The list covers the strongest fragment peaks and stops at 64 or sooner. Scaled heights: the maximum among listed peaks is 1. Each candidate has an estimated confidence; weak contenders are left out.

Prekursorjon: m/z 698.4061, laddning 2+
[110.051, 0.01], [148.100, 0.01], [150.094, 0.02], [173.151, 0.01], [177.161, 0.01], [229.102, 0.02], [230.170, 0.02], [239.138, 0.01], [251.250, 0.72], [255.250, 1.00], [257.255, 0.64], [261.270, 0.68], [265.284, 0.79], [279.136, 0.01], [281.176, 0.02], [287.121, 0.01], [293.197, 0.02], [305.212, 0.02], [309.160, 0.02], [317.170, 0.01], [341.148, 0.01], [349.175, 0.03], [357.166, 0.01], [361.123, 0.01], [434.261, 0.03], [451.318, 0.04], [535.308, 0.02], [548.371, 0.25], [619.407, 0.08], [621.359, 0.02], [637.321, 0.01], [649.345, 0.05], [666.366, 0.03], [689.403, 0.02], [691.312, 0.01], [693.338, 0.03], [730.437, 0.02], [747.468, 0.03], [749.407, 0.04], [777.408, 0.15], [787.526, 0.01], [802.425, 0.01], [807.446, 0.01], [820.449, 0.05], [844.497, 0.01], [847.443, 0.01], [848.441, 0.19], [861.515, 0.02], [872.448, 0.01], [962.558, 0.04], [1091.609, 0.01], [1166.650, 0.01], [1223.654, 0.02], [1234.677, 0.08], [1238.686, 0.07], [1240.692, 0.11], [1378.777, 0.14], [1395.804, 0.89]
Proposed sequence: [+304.2071]-ETNQAPK[+304.2071] (confidence 90%)
Modifications: a TMTpro tag on the N-terminus and a TMTpro tag on K7
Monoisotopic mass: 1394.8015 Da
Error: -2.7 ppm
Intensity explained: 29%
Backbone bonds with an ion: 6 of 6
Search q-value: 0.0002
Observed mass: 1394.798 Da
Fragment ions:
| m/z | ion |
|---|---|
| 305.21 | whole tag |
| 434.26 | b1 |
| 451.32 | y1 |
| 535.31 | b2 |
| 548.37 | y2 |
| 619.41 | y3 |
| 621.36 | a3 |
| 649.35 | b3 |
| 689.40 | parent-H2O 2+ |
| 730.44 | y4-NH3 |
| 747.47 | y4 |
| 749.41 | a4 |
| 777.41 | b4 |
| 820.45 | a5 |
| 844.50 | y5-NH3 |
| 848.44 | b5 |
| 861.52 | y5 |
| 962.56 | y6 |
| 1395.80 | parent |

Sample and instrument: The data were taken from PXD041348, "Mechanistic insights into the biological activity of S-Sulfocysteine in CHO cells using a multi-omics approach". Derived from Cricetulus griseus. Cell pellets lysed in RIPA, reduced/alkylated, on-bead trypsin digestion (KingFisher), TMTpro 16plex labeling, mixed, high-pH reversed-phase fractionation; nanoLC on Aurora C18 column with timsTOF Pro in DDA-PASEF positive mode. Sample details: run type: fraction series; strain: CHO-K1 GS; material: cells; extract: tryptic peptides, high pH reversed-phase fraction; fraction: fraction 2. Proteolytic enzyme: trypsin. Spectra from timsTOF Pro.